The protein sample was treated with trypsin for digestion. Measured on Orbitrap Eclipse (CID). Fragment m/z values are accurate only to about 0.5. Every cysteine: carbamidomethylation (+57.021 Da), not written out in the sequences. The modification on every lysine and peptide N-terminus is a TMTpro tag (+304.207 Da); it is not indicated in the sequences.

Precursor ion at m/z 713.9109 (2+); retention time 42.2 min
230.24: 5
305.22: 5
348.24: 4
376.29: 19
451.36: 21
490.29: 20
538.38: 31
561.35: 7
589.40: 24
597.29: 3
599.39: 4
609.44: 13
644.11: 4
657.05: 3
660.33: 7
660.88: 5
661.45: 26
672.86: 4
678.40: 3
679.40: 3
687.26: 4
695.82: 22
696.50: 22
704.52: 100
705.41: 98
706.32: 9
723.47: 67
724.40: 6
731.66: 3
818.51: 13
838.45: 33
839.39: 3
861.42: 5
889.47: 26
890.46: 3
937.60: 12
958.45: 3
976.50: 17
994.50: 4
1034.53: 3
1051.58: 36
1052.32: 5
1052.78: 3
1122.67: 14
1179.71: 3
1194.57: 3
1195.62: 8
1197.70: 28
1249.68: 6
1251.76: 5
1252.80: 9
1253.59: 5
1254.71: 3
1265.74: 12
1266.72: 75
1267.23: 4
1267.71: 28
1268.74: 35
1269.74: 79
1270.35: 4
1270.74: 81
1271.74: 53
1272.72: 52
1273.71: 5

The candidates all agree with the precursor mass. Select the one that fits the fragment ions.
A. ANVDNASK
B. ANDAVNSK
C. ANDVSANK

Pick A, ANVDNASK. Matched b and y fragment ions: 14 for A, 8 for B and 8 for C.

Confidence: high, 99%
Ion assignments: 348.24 is a1; 376.29 is b1; 451.36 is y1; 490.29 is b2; 538.38 is y2; 561.35 is a3; 589.40 is b3; 609.44 is y3; 723.47 is y4; 724.40 is y4+i; 818.51 is b5; 838.45 is y5; 839.39 is y5+i; 889.47 is b6; 890.46 is b6+i; 937.60 is y6; 958.45 is b7-H2O; 976.50 is b7; 1034.53 is y7-NH3; 1051.58 is y7